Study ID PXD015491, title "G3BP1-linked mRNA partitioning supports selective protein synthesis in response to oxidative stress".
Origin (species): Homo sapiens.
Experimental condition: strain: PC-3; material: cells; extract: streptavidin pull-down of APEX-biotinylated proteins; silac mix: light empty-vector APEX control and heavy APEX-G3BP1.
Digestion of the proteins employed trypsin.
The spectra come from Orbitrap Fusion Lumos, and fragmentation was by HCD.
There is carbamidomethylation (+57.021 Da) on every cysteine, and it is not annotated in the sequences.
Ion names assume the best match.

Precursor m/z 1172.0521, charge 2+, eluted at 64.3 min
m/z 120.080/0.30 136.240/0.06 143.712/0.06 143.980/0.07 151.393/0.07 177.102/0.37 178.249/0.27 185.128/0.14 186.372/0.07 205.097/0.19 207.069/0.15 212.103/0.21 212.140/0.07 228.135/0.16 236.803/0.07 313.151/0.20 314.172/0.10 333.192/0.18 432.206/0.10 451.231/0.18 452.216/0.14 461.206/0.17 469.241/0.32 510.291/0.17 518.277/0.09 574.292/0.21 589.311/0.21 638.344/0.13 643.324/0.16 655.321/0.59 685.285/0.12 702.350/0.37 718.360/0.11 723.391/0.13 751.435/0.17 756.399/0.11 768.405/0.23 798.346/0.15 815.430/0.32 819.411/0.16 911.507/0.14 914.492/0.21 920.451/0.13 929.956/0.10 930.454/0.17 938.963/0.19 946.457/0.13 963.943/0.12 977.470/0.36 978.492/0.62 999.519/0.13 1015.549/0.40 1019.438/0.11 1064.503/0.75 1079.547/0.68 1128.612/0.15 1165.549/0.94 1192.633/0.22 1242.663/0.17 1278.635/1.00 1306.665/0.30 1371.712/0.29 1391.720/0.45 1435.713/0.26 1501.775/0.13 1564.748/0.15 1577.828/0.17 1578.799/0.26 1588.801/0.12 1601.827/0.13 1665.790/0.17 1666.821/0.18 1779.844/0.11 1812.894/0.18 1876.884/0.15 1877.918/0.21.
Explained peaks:
y1 185.128
y2 314.172
y3 461.206
y4 574.292
y5 702.350
y6 815.430
y7 978.492
y8 1079.547
y9 1192.633
y10 1306.665
y11 1435.713
y11++ 718.360
y12 1564.748
y13 1665.790
y14 1779.844
y15 1876.884
y15++ 938.963
b2 205.097
y4-CH4SO 510.291
y6-CH4SO 751.435
y7-CH4SO 914.492
y8-CH4SO 1015.549
y11-CH4SO 1371.712
y15-CH4SO 1812.894
y15-H2O++ 929.956
y15-NH3++ 930.454
a2 177.102
internal PNT 313.151
Imm-F 120.080
Peptide: GFFDPNTEENLTYLQLM(+15.99)ER(+10.01) - probable
Formula: C97[13C]6H153N21[15N]4O35S; Protein match: Plectin (PLEC, Q15149); Residues: 4226-4244; Species: Homo sapiens